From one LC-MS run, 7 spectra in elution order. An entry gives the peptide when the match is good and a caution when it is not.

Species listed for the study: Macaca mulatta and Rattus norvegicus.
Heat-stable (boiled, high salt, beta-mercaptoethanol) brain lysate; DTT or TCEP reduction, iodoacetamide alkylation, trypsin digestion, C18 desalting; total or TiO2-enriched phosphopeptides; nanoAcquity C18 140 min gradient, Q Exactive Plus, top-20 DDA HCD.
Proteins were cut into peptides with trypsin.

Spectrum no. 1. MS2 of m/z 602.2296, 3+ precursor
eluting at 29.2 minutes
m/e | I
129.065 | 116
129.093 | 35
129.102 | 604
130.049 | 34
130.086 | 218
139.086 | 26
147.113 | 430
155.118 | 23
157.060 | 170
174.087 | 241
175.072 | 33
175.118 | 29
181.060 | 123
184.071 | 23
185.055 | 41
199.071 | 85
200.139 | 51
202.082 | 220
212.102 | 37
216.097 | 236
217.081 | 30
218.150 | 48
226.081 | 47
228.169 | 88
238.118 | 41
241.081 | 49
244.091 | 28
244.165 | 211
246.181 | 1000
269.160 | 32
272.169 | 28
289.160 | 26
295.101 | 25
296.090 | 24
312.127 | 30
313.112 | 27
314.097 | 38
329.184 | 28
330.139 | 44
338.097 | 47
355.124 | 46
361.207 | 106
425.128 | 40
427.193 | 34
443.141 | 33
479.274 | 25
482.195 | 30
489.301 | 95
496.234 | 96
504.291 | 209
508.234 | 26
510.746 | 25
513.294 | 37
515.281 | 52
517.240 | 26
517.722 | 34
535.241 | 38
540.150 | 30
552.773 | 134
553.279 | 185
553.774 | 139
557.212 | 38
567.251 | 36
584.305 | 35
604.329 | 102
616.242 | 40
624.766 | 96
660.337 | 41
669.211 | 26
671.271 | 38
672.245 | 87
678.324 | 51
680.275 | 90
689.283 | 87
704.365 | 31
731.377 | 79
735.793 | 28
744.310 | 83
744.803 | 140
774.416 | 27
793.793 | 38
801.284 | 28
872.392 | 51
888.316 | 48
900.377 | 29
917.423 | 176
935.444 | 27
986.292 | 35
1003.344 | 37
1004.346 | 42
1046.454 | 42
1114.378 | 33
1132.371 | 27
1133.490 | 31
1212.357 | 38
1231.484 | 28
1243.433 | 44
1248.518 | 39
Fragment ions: y1 +K 147.113, y2 +V 246.181, y3 +D 361.207, y4 +K 489.301, y5 +D 604.329, y7 +S(ph)E 900.377, y10++ +SED 616.242, b2 +NS 202.082, b3 +Q 330.139, y1-H2O 129.102, y1-NH3 130.086, y2-H2O 228.169, y8-H3PO4 917.423, y9-H3PO4 1046.454, y10-H3PO4 1133.490, y10-H3PO4++ 567.251, y11-H3PO4 1248.518, y11-H3PO4++ 624.766, y12-H3PO4++ 689.283, y13-NH3++ 793.793, b2-H2O 184.071, b2-NH3 185.055, b3-H2O 312.127, b3-NH3 313.112, a2 174.087
Peptide matches:
#1 NSQEDSEDS(ph)EDKDVK	good
#2 NSQEDS(ph)EDSEDKDVK	speculative
Mods: phosphorylation on S9
Formula: C66H106N19O38P
Intensity explained: 48%
Order taken from the database: N1-S2, E4-D5, S6-D8, S9-E10

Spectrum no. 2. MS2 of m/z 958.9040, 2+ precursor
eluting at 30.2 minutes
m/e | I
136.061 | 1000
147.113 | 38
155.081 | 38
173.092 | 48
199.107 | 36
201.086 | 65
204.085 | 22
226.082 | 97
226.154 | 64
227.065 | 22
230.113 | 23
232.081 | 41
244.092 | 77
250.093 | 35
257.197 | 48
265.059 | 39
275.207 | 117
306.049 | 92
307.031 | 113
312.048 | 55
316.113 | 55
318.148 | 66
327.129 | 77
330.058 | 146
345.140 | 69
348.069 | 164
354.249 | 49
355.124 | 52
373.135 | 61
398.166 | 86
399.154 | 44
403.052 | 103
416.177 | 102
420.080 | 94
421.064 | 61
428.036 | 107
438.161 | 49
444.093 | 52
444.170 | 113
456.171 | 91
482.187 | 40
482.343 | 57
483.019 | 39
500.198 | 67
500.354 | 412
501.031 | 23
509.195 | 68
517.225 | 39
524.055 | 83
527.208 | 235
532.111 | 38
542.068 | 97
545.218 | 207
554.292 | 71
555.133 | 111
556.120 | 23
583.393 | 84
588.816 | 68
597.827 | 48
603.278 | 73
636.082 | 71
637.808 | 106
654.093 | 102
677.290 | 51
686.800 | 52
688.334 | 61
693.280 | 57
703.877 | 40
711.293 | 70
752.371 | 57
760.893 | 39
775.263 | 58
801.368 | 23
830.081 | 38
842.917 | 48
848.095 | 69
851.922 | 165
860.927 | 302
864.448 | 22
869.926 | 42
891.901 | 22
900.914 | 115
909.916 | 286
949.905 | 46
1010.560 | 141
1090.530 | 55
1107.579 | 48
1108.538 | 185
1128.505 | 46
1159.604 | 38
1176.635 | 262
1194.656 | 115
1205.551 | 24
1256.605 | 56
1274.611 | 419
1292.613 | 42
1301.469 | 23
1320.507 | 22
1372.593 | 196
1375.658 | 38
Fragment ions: y1 +K 147.113, y2 +K 275.207, y4 +PK 500.354, y9 1108.538, y11 +PS(ph) 1372.593, y11++ 686.800, b2 +AE 201.086, b3 +D 316.113, b4 +G 373.135, b5 +A 444.170, b6 +T 545.218, y2-H2O 257.197, y4-H2O 482.343, y5-H3PO4 583.393, y9-H3PO4 1010.560, y9-H2O 1090.530, y11-H3PO4 1274.611, y11-H3PO4++ 637.808, y12-H3PO4 1375.658, y12-H3PO4++ 688.334, b4-H2O 355.124, b6-H2O 527.208, b8-H3PO4 711.293, a2 173.092, a4 345.140, a5 416.177, a6 517.225, parent-H3PO4++ 909.916, parent-H2O++ 949.905, GAT internal 230.113, DGA internal 244.092, PKK internal 354.249
Peptide matches:
#1 AEDGATPS(ph)PSNET(ph)PKKK	good
Mods: phosphorylation on S8 and phosphorylation on T13
Formula: C73H123N21O35P2
Intensity explained: 39%
Source protein: Myristoylated alanine-rich C-kinase substrate (MARCKS, A0A1D5Q102)
Order taken from the database: A1-E2, P7-S8, P9-T13, P14-K15

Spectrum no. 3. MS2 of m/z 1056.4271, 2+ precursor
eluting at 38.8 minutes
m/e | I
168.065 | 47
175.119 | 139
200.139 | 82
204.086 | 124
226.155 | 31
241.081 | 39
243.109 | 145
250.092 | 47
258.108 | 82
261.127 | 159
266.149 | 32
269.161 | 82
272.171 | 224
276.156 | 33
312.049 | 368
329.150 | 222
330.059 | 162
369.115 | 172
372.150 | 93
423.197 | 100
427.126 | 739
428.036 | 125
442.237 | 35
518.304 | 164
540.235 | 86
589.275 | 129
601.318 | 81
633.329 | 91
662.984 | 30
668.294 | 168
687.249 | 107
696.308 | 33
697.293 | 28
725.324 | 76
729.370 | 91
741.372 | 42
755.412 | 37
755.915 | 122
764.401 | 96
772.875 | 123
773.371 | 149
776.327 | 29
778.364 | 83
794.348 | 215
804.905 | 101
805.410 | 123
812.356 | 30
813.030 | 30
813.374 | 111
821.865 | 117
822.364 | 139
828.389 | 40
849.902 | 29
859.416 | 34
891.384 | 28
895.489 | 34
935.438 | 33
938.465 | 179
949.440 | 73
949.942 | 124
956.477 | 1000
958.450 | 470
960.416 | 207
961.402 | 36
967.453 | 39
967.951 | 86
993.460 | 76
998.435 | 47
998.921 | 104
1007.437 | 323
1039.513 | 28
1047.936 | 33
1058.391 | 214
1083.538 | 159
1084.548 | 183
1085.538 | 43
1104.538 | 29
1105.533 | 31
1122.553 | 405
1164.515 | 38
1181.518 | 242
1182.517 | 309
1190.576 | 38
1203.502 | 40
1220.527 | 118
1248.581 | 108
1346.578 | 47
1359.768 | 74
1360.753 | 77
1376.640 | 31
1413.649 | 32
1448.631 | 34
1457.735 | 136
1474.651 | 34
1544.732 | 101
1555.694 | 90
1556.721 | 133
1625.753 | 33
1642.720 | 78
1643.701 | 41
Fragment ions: y4 518.304, y5 +D 633.329, y7 +PE 859.416, y8 +P 956.477, y10 +PS(ph) 1220.527, b3 +GGQ 243.109, b4 +E 372.150, b6 +PA 540.235, b8 +GA 668.294, b9 +G 725.324, y8-H2O 938.465, y10-H3PO4 1122.553, y10-NH3 1203.502, y12-H3PO4 1346.578, y14-H3PO4 1474.651, y16-H3PO4 1642.720, y16-H3PO4++ 821.865, b10-H3PO4 794.348, b11-H3PO4 891.384, b12-H3PO4 1058.391, parent-H3PO4++ 1007.437, y16-H3PO4++ isotope 822.364
Peptide matches:
#1 GGQEPAGAGS(ph)PS(ph)PPEDRNTK	firm
Mods: phosphorylation on S10 and phosphorylation on S12
Formula: C79H128N26O38P2
Intensity explained: 32%
Order taken from the database: G1-Q3, P5-A6, G7-A8, P11-S12, P14-E15, R17-K20

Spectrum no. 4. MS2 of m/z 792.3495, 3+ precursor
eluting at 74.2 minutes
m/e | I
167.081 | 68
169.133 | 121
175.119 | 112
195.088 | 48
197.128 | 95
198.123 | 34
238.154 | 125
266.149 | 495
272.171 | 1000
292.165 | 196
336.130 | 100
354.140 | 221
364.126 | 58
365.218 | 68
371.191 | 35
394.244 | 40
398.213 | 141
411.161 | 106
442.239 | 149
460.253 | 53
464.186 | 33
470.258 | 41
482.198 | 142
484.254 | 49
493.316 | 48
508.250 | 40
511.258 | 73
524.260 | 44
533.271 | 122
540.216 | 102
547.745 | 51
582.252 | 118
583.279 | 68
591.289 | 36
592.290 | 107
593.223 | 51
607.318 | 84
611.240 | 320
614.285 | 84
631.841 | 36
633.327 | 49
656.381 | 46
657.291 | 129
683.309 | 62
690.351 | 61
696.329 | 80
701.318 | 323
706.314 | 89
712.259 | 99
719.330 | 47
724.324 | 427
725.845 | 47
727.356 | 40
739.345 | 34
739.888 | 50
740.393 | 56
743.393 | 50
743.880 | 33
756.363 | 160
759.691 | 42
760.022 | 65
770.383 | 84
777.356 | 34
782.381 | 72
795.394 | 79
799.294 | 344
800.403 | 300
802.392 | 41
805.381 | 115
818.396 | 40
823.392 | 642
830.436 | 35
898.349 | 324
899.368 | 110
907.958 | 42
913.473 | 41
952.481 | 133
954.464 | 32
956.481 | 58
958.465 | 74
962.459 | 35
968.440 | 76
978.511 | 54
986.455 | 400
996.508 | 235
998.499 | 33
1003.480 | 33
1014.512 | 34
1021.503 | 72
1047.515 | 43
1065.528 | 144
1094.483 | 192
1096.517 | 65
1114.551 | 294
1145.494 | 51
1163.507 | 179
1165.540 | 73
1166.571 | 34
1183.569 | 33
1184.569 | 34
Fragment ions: y1 +R 175.119, y2 +P 272.171, y4 +TS(ph) 540.216, y6 +GD 712.259, y7 +S 799.294, y10 +PVV 1094.483, y10++ 547.745, b3 +TDH 354.140, b4 +G 411.161, b5 +A 482.198, b6 +E 611.240, b7 +I 724.324, b8 +V 823.392, b9 +Y 986.455, b10 +K 1114.551, y4-H3PO4 442.239, y6-H3PO4 614.285, y7-H3PO4 701.318, y10-H3PO4 996.508, y11-H3PO4 1163.507, y11-H3PO4++ 582.252, y18-H3PO4++ 962.459, b3-H2O 336.130, b5-H2O 464.186, b7-H2O 706.314, b8-H2O 805.381, b9-H2O 968.440, b11-H3PO4 1183.569, b11-H3PO4++ 592.290, b13-H3PO4++ 690.351, b14-H3PO4++ 739.888, a7 696.329, a8 795.394, a9 958.465, parent-H3PO4+++ 759.691, PV-CO internal 169.133, HG internal 195.088, PV internal 197.128, YK internal 292.165, S(ph)PV internal 364.126, GAEI internal 371.191, b14-H3PO4++ isotope 740.393, parent-H3PO4+++ isotope 760.022, b11-H3PO4 isotope 1184.569
Peptide matches:
#1 TDHGAEIVYKS(ph)PVVSGDTS(ph)PR	good
Mods: phosphorylation on S11 and phosphorylation on S19
Formula: C95H153N27O40P2
Intensity explained: 62%
Order taken from the database: T1-H3, P12-V14, G16-D17, T18-S19

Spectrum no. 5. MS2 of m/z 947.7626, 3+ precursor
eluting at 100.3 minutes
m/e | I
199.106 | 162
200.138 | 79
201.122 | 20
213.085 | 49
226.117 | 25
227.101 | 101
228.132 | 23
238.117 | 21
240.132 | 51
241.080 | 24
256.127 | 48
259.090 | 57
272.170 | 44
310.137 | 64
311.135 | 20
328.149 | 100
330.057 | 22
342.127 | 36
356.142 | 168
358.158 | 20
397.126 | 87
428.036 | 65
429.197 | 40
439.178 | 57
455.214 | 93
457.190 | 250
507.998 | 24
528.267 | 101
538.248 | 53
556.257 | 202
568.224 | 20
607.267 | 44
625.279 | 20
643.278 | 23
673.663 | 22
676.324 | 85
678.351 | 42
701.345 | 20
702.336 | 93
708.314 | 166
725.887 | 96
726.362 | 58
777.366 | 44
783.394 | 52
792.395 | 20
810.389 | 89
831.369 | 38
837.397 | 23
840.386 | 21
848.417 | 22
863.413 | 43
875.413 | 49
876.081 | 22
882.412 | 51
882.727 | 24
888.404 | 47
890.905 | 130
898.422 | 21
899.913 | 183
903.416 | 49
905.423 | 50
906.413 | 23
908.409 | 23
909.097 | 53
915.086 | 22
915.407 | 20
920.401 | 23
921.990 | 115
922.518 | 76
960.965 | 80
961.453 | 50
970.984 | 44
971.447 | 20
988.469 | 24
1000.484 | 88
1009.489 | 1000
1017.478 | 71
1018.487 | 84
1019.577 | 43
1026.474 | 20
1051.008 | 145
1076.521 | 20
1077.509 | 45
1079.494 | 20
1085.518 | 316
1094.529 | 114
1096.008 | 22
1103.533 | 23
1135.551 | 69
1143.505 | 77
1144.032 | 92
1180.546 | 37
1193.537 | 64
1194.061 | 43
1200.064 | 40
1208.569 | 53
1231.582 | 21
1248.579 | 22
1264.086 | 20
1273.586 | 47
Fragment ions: y6 676.324, y7 +T 777.366, y8 +Q 905.423, y12++ 725.887, y13++ +D 783.394, y16++ +PEE 960.965, y17++ +P 1009.489, y19++ +ST(ph) 1143.505, b2 +TP 199.106, b3 +E 328.149, b4 +E 457.190, b5 +V 556.257, b6 +S 643.278, y8-NH3 888.404, y15-H2O++ 903.416, y17-H2O++ 1000.484, y18-H3PO4++ 1051.008, y19-H3PO4++ 1094.529, y21-H3PO4++ 1208.569, y21-H2O++ 1248.579, b3-H2O 310.137, b4-H2O 439.178, b5-H2O 538.248, b6-H2O 625.279, b15-H3PO4++ 863.413, a4 429.197, parent-H3PO4+++ 915.086, PE internal 227.101, EE-H2O internal 241.080, EE internal 259.090, PEE internal 356.142, EEV internal 358.158, PEEV internal 455.214, PPEED internal 568.224
Peptide matches:
#1 TPEEVST(ph)PPEEDRLYLQTPTSSER	firm
Mods: phosphorylation on T7
Formula: C117H186N31O49P
Intensity explained: 51%
Order taken from the database: T1-P2, P9-E11, R13-L16, P19-R24

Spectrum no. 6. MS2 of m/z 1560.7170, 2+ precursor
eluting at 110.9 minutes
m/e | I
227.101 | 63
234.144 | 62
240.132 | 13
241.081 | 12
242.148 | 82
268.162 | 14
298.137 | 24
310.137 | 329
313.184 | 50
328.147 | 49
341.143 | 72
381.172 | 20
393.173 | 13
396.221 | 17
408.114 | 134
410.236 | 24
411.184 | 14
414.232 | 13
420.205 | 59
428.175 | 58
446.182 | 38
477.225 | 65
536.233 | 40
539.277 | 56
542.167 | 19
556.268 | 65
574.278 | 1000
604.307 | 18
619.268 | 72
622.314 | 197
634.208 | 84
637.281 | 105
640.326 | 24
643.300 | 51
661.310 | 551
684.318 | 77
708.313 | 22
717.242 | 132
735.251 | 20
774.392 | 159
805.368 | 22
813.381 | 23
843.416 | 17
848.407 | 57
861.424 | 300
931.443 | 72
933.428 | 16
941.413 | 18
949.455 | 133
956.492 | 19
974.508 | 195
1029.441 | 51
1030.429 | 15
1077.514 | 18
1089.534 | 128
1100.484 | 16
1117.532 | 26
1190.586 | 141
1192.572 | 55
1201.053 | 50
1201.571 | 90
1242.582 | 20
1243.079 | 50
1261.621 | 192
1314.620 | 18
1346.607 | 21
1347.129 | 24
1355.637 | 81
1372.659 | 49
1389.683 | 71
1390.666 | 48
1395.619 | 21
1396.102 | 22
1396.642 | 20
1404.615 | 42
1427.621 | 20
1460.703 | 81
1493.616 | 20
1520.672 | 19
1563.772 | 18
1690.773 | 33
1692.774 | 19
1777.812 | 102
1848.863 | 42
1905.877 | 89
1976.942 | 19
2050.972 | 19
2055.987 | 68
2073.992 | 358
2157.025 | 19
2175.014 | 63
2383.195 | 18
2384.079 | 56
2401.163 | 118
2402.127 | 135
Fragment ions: y2 +SK 234.144, y4 +GE 420.205, y5 +G 477.225, y6 +P 574.278, y7 +S 661.310, y8 +L 774.392, y9 +S 861.424, y10 +L 974.508, y11 +D 1089.534, y12 +T 1190.586, y13 +A 1261.621, y14 +Q 1389.683, y15 +A 1460.703, y18 +SET 1777.812, y19 +A 1848.863, y20 +G 1905.877, y21 +A 1976.942, y22 +P 2073.992, y23 +T 2175.014, y25++ +PE 1201.053, y28++ +PET(ph) 1404.615, b3 +AGL 242.148, b4 +A 313.184, b5 +P 410.236, b6 +E 539.277, y6-H2O 556.268, y7-H2O 643.300, y9-H2O 843.416, y10-H2O 956.492, y14-NH3 1372.659, y22-H2O 2055.987, y23-H2O 2157.025, y25-NH3 2384.079, y26-H3PO4++ 1242.582, y28-H3PO4++ 1355.637, y28-H2O++ 1395.619, y28-NH3++ 1396.102, b7-H3PO4 622.314, b9-H3PO4 848.407, b10-H3PO4 949.455, b12-H3PO4 1117.532, PE internal 227.101, APE internal 298.137, PET-H2O internal 310.137, PET internal 328.147, PGGE internal 341.143, PET(ph) internal 408.114, PGGES internal 428.175, PET(ph)PE internal 634.208, PET(ph)PET internal 735.251, y26-H3PO4++ isotope 1243.079
Peptide matches:
#1 AGLAPET(ph)PETPAGASETAQATDLSLSPGGESK	good
#2 AGLAPETPET(ph)PAGASETAQATDLSLSPGGESK	speculative
Mods: phosphorylation on T7
Formula: C127H207N34O55P
Intensity explained: 78%
Order taken from the database: A1-L3, P8-E9, S15-T17, G29-E30, S31-K32

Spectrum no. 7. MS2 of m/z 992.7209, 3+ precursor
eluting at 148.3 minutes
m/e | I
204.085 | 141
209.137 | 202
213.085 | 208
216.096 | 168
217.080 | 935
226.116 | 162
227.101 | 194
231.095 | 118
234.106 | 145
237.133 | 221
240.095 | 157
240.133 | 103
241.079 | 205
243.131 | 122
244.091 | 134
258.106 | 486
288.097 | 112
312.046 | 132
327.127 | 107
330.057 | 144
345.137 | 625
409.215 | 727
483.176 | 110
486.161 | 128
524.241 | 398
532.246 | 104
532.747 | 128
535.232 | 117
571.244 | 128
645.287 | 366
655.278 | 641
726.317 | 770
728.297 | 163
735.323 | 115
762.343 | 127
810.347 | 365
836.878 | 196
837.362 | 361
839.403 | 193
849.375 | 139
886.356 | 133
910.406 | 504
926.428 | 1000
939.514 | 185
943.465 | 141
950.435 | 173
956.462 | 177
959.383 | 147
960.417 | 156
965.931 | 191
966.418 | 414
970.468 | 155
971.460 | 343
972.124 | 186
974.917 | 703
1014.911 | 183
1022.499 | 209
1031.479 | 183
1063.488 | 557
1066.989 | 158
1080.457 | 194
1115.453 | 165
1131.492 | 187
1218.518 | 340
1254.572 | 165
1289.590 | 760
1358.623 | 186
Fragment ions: y3 +FSR 409.215, y4 +D 524.241, y5 +M 655.278, y6 +A 726.317, y7 +L 839.403, y8 +S 926.428, y9 +H 1063.488, y9++ 532.246, y11 +PE 1289.590, y11++ 645.287, y16++ 959.383, y18++ +IE 1080.457, b2 +SE 217.080, b3 +Q 345.137, y12-H3PO4 1358.623, y15-H3PO4++ 836.878, y16-H3PO4++ 910.406, y17-H3PO4++ 974.917, y17-H2O++ 1014.911, y18-H3PO4++ 1031.479, y19-NH3++ 1115.453, b3-H2O 327.127, QS internal 216.096, PE internal 227.101, EQ-H2O internal 240.095, IE internal 243.131, EQ internal 258.106, y9++ isotope 532.747
Peptide matches:
#1 SEQSS(ph)MSIEFGQES(ph)PEHSLAMDFSR	tentative
#2 SEQSSMS(ph)IEFGQES(ph)PEHSLAMDFSR	speculative
#3 SEQS(ph)SMSIEFGQES(ph)PEHSLAMDFSR	speculative